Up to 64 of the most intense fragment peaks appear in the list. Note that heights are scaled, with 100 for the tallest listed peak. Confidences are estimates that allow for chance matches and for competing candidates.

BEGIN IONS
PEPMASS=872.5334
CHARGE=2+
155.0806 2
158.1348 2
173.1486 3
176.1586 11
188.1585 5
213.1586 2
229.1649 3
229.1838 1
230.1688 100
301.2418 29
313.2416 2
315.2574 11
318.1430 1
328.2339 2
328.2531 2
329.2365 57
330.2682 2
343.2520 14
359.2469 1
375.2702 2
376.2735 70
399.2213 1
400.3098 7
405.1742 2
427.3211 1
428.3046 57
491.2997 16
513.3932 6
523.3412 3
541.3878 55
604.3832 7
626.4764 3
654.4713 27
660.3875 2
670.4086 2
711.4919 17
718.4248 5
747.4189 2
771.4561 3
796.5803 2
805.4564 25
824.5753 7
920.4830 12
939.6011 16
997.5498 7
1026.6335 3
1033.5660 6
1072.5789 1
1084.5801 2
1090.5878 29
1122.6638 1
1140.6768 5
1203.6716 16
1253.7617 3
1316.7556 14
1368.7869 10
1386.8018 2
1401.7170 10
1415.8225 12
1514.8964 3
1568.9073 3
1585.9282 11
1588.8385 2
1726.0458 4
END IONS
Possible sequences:
1) [TMT6plex]-VVLLGLDSNIDK[TMT6plex]: 99%
Modifications: a TMT 6/10/11-plex tag on the N-terminus and a TMT 6/10/11-plex tag on K12
Chemical formula: C73[13C]8H140N16[15N]2O23
Precursor mass error: -1.5 ppm
Matched intensity: 84%
Backbone bonds with an ion: 11 of 11
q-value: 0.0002
Protein match: Uncharacterized protein (NEMVEDRAFT_v1g207973, A7S7G4)
Residues: 1116-1127
Neutral mass: 1743.052 Da
Peaks accounted for: 230.1688 cleaved tag, 376.2735 y(1), 428.3046 b(2), 329.2365 b(1), 541.3878 b(3), 1090.5878 y(8), 301.2418 a(1), 654.4713 b(4), 805.4564 y(5), 711.4919 b(5), 491.2997 y(2), 1203.6716 y(9), 939.6011 b(7), 1316.7556 y(10), 1415.8225 y(11), 920.4830 y(6), 1368.7869 b(11), 824.5753 b(6), 400.3098 a(2), 604.3832 y(3), 1033.5660 y(7), 513.3932 a(3), 718.4248 y(4), 1140.6768 b(9), 626.4764 a(4), 1253.7617 b(10), 1026.6335 b(8), 796.5803 a(6), 213.1586 internal-VL, 1122.6638 b(9)-H2O, 359.2469 y(1)-NH3, 1072.5789 y(8)-H2O, 399.2213 internal-LGLD

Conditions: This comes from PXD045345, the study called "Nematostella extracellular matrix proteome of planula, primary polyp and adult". The material is from Nematostella vectensis. The sample: material: decellularized mesoglea (extracellular matrix). Digest: trypsin. Measured on Q Exactive.